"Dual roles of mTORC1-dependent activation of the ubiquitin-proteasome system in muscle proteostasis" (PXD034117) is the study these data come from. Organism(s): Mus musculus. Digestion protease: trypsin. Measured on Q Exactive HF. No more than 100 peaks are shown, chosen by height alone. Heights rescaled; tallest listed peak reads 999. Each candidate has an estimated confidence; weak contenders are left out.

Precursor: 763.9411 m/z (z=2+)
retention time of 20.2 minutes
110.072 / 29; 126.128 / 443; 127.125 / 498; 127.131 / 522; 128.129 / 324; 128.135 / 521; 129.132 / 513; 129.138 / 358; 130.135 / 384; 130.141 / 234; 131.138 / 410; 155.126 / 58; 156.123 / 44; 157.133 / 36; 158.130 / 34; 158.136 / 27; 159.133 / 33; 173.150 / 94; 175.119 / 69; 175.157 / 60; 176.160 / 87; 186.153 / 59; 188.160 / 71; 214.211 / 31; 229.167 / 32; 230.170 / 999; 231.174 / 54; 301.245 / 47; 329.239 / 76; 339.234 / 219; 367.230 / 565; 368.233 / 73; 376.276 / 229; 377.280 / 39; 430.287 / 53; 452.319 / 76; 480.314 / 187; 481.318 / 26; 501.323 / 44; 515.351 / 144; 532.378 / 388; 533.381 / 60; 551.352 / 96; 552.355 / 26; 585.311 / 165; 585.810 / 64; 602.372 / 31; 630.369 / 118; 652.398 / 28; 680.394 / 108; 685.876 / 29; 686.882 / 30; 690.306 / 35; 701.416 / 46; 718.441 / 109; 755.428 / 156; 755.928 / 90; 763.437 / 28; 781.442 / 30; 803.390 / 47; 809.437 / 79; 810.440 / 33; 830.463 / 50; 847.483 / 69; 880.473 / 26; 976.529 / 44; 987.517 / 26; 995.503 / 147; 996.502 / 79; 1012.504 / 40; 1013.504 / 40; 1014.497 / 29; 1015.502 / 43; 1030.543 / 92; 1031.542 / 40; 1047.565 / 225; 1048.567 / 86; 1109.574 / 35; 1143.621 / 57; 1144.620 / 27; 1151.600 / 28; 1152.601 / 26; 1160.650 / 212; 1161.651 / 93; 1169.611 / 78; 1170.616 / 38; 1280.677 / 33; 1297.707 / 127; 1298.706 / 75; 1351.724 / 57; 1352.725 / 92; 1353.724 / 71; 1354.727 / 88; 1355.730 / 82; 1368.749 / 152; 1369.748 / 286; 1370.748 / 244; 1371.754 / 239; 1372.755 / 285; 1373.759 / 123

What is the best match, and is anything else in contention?
(+229.16)-HIAEEADRK(+229.16)
Posterior probability: 0.99

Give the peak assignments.
376.276 y(1); 532.378 y(2); 718.441 y(4); 847.483 y(5); 976.529 y(6); 1047.565 y(7); 1160.650 y(8); 367.230 b(1); 480.314 b(2); 551.352 b(3); 680.394 b(4); 809.437 b(5); 880.473 b(6); 995.503 b(7); 1151.600 b(8); 515.351 y(2)-NH3; 701.416 y(4)-NH3; 830.463 y(5)-NH3; 1030.543 y(7)-NH3; 1143.621 y(8)-NH3; 339.234 a(1); 452.319 a(2); 652.398 a(4); 781.442 a(5); 755.428 prec-NH3^2; 110.072 immonium H; 230.170 intact tag; 126.128 reporter ion; 127.125 reporter ion; 127.131 reporter ion; 128.129 reporter ion; 128.135 reporter ion; 129.132 reporter ion; 129.138 reporter ion; 130.135 reporter ion; 130.141 reporter ion; 131.138 reporter ion; 231.174 intact tag isotope; 368.233 b(1) isotope; 377.280 y(1) isotope; 481.318 b(2) isotope; 533.381 y(2) isotope; 552.355 b(3) isotope; 755.928 prec-NH3^2 isotope; 810.440 b(5) isotope; 996.502 b(7) isotope; 1031.542 y(7)-NH3 isotope; 1048.567 y(7) isotope; 1144.620 y(8)-NH3 isotope; 1152.601 b(8) isotope; 1161.651 y(8) isotope

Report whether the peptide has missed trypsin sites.
1 found, after R8.